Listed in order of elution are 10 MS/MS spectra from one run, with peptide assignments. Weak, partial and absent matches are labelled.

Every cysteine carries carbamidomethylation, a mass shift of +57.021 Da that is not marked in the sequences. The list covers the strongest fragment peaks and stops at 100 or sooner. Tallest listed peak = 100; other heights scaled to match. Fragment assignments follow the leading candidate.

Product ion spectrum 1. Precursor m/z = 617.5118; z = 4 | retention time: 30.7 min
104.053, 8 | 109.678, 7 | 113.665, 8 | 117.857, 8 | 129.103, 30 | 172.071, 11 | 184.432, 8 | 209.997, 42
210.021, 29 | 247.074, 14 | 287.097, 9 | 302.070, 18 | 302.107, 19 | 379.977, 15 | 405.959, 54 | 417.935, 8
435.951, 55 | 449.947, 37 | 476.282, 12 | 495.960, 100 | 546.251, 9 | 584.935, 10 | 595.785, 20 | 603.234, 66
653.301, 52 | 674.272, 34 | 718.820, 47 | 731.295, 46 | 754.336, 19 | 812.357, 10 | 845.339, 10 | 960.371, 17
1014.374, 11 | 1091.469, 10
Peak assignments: y4 at 476.282 | y9++ at 546.251 | y10++ at 595.785 | y11++ at 653.301 | y12++ at 718.820 | y13++ at 754.336 | b5 at 603.234 | b6 at 674.272 | b7 at 731.295 | b8 at 845.339 | b9 at 960.371 | y1-H2O at 129.103 | b10-NH3 at 1014.374 | int. GN at 172.071 | int. MD at 247.074 | int. GND at 287.097 | imm M at 104.053
Top candidate: DRSEDAGNDAMDVDDEQQSNKK (confidence 90%)

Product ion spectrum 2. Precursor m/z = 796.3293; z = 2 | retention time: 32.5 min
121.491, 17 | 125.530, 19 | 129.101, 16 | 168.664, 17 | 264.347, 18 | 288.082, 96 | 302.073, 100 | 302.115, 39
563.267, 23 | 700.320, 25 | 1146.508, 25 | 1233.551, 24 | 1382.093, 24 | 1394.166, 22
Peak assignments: y5 at 563.267 | y6 at 700.320 | y10 at 1146.508 | b3 at 288.082 | y1-H2O at 129.101
Top candidate: GDDASSEVMHGTEEK (confidence 90%)

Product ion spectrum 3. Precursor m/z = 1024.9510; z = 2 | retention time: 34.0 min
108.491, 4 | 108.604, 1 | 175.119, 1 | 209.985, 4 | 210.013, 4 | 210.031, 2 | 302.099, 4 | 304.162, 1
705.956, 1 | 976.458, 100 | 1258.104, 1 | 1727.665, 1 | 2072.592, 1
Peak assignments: y1 at 175.119 | y2 at 304.162 | y7 at 976.458
Top candidate: DWDSEPKQSFKM[+15.9949]SYER (confidence 60%); alternatively something else (confidence 40%)

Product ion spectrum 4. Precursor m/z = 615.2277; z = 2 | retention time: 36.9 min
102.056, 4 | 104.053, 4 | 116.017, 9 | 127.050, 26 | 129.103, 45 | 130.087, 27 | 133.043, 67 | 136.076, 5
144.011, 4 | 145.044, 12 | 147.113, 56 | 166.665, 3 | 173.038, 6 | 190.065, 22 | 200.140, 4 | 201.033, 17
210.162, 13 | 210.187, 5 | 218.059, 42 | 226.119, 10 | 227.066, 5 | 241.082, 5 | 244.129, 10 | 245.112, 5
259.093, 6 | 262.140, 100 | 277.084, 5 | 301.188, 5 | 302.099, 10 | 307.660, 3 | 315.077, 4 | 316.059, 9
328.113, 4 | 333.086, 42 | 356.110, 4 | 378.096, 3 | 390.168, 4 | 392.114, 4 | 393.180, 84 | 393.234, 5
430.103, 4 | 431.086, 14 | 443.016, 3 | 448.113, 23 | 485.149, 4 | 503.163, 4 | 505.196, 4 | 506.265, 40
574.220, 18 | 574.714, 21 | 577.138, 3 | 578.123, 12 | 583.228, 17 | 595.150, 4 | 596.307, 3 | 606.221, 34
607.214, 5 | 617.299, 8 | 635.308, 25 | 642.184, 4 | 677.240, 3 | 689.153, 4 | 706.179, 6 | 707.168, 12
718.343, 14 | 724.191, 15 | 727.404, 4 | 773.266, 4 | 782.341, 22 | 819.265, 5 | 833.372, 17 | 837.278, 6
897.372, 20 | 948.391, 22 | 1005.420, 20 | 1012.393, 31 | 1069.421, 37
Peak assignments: y1 at 147.113 | y2 at 262.140 | y3 at 393.180 | y4 at 506.265 | y5 at 635.308 | y6 at 782.341 | y7 at 897.372 | y8 at 1012.393 | y9 at 1069.421 | b2 at 218.059 | b3 at 333.086 | b4 at 448.113 | b5 at 595.150 | b6 at 724.191 | b7 at 837.278 | y1-H2O at 129.103 | y1-NH3 at 130.087 | y2-H2O at 244.129 | y2-NH3 at 245.112 | y5-H2O at 617.299 | y6-CH4SO at 718.343 | y7-CH4SO at 833.372 | y8-CH4SO at 948.391 | y9-CH4SO at 1005.420 | b3-H2O at 315.077 | b4-H2O at 430.103 | b5-H2O at 577.138 | b6-H2O at 706.179 | b7-H2O at 819.265 | a1 at 133.043 | a2 at 190.065 | precursor-CH4SO++ at 583.228 | precursor-H2O++ at 606.221 | int. M[+15.9949]E at 277.084 | int. DDM[+15.9949] at 378.096 | int. M[+15.9949]EL at 390.168 | int. DM[+15.9949]E at 392.114 | int. DM[+15.9949]EL at 505.196 | imm E at 102.056 | imm M at 104.053
Top candidate: CGDDM[+15.9949]ELMDK (confidence 99%)

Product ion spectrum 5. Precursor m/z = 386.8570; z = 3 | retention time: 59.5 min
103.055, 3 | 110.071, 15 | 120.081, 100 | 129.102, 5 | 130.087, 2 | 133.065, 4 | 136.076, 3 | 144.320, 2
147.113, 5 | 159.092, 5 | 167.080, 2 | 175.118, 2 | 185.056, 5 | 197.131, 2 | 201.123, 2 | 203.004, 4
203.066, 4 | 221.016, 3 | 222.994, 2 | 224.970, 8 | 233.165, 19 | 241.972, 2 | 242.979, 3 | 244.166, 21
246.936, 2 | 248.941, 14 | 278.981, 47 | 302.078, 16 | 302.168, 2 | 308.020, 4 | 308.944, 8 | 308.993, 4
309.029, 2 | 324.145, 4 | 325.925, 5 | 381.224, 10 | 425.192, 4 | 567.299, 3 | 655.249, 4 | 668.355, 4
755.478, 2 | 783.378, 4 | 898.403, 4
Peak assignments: y1 at 147.113 | y2 at 244.166 | y3 at 381.224 | y4 at 567.299 | y5 at 668.355 | y6 at 783.378 | y7 at 898.403 | y1-H2O at 129.102 | y1-NH3 at 130.087 | a2 at 233.165 | int. WH at 324.145 | int. TWH at 425.192 | imm H at 110.071 | imm F at 120.081 | imm W at 159.092
Top candidate: FLDDTWHPK (confidence 99%)

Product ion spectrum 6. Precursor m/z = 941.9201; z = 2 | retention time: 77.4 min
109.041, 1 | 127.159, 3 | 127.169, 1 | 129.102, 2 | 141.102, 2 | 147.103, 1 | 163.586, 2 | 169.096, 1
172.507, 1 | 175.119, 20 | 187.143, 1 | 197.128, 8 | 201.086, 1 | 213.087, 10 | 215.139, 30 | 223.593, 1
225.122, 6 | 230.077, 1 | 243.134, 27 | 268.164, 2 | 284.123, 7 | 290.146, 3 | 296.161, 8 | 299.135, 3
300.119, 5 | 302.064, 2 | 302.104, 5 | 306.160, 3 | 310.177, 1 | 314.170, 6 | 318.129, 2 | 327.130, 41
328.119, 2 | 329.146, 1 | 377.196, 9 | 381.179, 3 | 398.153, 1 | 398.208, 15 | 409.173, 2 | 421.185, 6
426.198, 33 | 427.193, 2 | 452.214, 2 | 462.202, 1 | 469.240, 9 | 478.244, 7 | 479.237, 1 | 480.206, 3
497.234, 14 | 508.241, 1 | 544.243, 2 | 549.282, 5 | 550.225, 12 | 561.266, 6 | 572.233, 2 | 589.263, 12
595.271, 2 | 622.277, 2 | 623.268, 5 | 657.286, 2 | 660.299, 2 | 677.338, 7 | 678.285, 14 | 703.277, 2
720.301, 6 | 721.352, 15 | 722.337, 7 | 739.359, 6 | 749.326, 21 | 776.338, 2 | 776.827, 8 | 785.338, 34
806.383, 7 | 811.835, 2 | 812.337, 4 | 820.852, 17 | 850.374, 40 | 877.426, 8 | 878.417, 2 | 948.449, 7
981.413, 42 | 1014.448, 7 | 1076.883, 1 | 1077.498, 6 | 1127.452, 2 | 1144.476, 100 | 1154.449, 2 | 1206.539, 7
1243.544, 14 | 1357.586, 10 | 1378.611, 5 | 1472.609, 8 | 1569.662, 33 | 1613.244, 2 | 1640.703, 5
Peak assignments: y1 at 175.119 | y2 at 290.146 | y3 at 421.185 | y4 at 550.225 | y5 at 678.285 | y6 at 749.326 | y7 at 850.374 | y8 at 981.413 | y9 at 1144.476 | y10 at 1243.544 | y10++ at 622.277 | y11 at 1357.586 | y12 at 1472.609 | y13 at 1569.662 | y13++ at 785.338 | y14 at 1640.703 | y14++ at 820.852 | b2 at 243.134 | b3 at 314.170 | b7 at 739.359 | y9-NH3 at 1127.452 | y13-H2O++ at 776.338 | y13-NH3++ at 776.827 | y14-NH3++ at 812.337 | b2-H2O at 225.122 | b3-H2O at 296.161 | b5-H2O at 508.241 | b6-NH3 at 623.268 | b7-H2O at 721.352 | b7-NH3 at 722.337 | a2 at 215.139 | int. AP-CO at 141.102 | int. AP at 169.096 | int. PD at 213.087 | int. DN at 230.077 | int. APD at 284.123 | int. PDN at 327.130 | int. DNV at 329.146 | int. PDNV at 426.198 | int. PDNVY at 589.263 | int. PDNVYM at 720.301
Top candidate: EIAPDNVYMTAQEMDR (confidence 99%)

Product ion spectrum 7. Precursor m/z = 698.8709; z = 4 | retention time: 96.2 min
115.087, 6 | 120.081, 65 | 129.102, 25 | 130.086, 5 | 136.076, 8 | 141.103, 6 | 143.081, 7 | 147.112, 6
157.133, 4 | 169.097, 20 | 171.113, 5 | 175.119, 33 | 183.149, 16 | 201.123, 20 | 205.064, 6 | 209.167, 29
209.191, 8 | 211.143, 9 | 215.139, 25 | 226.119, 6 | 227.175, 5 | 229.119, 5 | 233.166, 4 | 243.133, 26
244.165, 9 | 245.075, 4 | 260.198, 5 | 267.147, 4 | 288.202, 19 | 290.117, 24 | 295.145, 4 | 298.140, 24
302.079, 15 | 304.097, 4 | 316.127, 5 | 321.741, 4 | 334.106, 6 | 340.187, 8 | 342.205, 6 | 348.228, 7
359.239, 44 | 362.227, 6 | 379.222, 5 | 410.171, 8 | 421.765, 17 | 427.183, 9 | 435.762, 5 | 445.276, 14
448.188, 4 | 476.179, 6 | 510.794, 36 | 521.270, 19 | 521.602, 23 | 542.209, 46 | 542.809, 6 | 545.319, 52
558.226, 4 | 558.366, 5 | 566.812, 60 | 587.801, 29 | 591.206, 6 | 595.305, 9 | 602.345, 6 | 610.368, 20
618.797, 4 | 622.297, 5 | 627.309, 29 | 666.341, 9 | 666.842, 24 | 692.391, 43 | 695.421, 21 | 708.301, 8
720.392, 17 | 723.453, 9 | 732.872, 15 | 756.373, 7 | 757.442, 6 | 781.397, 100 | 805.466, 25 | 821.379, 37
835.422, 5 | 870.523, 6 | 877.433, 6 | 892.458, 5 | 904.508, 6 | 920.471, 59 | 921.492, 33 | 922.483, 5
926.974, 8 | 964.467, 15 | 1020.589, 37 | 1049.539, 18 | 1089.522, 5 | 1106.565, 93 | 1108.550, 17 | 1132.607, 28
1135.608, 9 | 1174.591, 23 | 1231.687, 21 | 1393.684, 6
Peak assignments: y1 at 147.112 | y2 at 260.198 | y4 at 445.276 | y5 at 558.366 | y6 at 695.421 | y9 at 1020.589 | y9++ at 510.794 | y10 at 1135.608 | y12 at 1393.684 | y13++ at 732.872 | y14++ at 781.397 | y14+++ at 521.270 | b5 at 610.368 | b6 at 723.453 | b6++ at 362.227 | b7 at 870.523 | b7++ at 435.762 | b9 at 1132.607 | b9++ at 566.812 | b10 at 1231.687 | b18++ at 1049.539 | b20++ at 1174.591 | y1-H2O at 129.102 | y1-NH3 at 130.086 | b16-NH3++ at 926.974 | int. PAE at 298.140 | int. LDI at 342.205 | int. FFD at 410.171 | int. PAEE at 427.183 | int. PAEED at 542.209 | imm F at 120.081 | y14+++ iso1 at 521.602
Top candidate: RKPLDIFFDVPAEEDPEVHLGQLK (confidence 99%)
Likely interfering peptide: DSGRYEIVPIEDPLSFEK, 3+, precursor 698.68. Ions: y6 at 720.392 | b7 at 821.379 | y7 at 835.422 | y8 at 964.467

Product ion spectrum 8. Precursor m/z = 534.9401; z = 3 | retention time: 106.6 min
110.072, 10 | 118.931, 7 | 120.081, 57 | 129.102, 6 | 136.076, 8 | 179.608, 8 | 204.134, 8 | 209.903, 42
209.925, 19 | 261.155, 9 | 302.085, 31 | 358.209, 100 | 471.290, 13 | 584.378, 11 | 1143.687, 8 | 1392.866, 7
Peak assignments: y2 at 204.134 | y3 at 261.155 | y4 at 358.209 | y4++ at 179.608 | y5 at 471.290 | y6 at 584.378 | y1-H2O at 129.102 | imm H at 110.072 | imm F at 120.081
Top candidate: FDWHAFSQLLPGGK (confidence 90%)

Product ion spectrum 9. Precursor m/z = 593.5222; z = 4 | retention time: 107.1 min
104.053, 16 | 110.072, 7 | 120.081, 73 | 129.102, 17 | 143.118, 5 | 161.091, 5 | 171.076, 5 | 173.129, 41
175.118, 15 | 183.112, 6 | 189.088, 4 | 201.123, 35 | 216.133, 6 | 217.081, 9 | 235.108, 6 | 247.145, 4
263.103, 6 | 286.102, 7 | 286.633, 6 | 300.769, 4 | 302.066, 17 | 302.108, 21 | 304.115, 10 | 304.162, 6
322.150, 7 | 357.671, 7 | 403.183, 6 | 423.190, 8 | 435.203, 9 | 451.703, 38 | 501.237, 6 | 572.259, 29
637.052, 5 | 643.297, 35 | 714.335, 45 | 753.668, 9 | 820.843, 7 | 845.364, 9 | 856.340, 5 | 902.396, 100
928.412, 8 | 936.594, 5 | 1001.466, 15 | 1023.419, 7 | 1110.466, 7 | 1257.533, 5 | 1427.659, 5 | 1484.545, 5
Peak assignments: y1 at 175.118 | y2 at 304.162 | y3 at 435.203 | y4 at 572.259 | y4++ at 286.633 | y5 at 643.297 | y5++ at 322.150 | y6 at 714.335 | y6++ at 357.671 | y7 at 845.364 | y7++ at 423.190 | y8 at 902.396 | y8++ at 451.703 | y9 at 1001.466 | y9++ at 501.237 | y14++ at 820.843 | y16++ at 928.412 | b2 at 201.123 | b2-H2O at 183.112 | a2 at 173.129 | int. ST-CO at 161.091 | int. ST-H2O at 171.076 | int. ST at 189.088 | int. SK at 216.133 | int. TD at 217.081 | int. DF-CO at 235.108 | int. FV at 247.145 | int. DF at 263.103 | int. STD-H2O at 286.102 | int. STD at 304.115 | int. STDV at 403.183 | imm M at 104.053 | imm H at 110.072 | imm F at 120.081
Top candidate: ISTDVSKDFDDFVGMAAHMER (confidence 99%)

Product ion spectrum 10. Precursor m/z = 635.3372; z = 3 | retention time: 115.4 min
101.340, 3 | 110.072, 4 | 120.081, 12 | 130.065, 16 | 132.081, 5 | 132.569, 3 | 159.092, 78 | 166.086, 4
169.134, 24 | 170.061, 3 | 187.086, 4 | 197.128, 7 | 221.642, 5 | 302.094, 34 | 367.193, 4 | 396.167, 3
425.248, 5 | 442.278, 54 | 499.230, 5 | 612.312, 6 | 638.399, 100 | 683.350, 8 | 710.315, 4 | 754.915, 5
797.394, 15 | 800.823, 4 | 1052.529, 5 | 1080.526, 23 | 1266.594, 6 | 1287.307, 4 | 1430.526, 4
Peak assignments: y4 at 442.278 | y4++ at 221.642 | y6 at 638.399 | b4 at 499.230 | b5 at 612.312 | b6 at 683.350 | b8 at 797.394 | b10 at 1080.526 | b11 at 1266.594 | y4-NH3 at 425.248 | a10 at 1052.529 | int. PV-CO at 169.134 | int. PV at 197.128 | imm H at 110.072 | imm F at 120.081 | imm W at 159.092
Top candidate: DFVHLAGGPWWPVPLGR (confidence 90%)

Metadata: Organism: Arabidopsis thaliana. Experimental condition: strain: Columbia-0; genotype: wild type. The peptides come from proteins digested with trypsin. Mass spectrometer: Q Exactive HF. Fragmentation method: HCD.